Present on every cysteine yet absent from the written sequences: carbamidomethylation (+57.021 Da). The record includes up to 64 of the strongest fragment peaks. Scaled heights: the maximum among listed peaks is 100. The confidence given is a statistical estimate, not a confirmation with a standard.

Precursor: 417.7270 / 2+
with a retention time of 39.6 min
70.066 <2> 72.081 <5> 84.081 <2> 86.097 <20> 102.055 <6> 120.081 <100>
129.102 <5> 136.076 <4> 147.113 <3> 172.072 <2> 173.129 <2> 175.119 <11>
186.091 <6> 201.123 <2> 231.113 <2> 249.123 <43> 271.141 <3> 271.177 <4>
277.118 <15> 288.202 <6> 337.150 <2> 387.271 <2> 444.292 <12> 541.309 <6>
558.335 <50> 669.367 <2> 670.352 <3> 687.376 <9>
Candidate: FENGVLR
Posterior probability: 99%
Formula: C37H59N11O11 | Calculated mass: 833.4396 Da | Precursor error: -0.1 ppm | Share of listed intensity explained: 91% | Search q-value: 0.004 | Residues the ladder does not order: none
Assignments:
72.08	V immonium
86.10	L/I immonium
102.06	E immonium
120.08	F immonium
172.07	int(NG)
175.12	y1
249.12	a2
271.14	int(NGV)
271.18	y2-17
277.12	b2
288.20	y2
387.27	y3
444.29	y4
541.31	y5-17
558.34	y5
669.37	y6-18
670.35	y6-17
687.38	y6

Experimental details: Protease for the digest: trypsin.